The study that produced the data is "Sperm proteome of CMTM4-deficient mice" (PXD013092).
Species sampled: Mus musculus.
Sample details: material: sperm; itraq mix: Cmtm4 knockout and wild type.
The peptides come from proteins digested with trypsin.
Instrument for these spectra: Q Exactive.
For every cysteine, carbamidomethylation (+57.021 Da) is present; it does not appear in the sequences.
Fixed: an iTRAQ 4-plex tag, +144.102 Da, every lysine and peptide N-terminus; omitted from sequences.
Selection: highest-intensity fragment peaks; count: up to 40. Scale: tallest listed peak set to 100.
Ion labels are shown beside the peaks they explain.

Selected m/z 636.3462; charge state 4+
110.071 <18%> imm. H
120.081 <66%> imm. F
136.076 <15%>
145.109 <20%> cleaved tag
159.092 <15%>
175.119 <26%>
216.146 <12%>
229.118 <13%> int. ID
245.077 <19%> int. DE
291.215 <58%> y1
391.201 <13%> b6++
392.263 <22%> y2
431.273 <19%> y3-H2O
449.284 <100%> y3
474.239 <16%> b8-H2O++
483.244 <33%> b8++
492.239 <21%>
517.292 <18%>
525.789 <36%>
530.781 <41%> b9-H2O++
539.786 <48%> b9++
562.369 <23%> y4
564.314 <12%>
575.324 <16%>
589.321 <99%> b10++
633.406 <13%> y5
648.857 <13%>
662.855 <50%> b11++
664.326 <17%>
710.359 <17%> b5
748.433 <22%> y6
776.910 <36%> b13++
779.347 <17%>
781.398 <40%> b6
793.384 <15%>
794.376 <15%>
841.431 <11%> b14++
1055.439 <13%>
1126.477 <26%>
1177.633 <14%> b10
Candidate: VAEEHAPSIVFIDEIDAIGTK, 99%
Modified residues: only the fixed ones | Calculated monoisotopic mass: 2541.3570 Da | Error: -0.5 ppm | Explained intensity: 74% | Bond coverage: 14 of 20 | Protein: 26S proteasome regulatory subunit 4 (Psmc1, P62192) | Observed mass: 2541.356 Da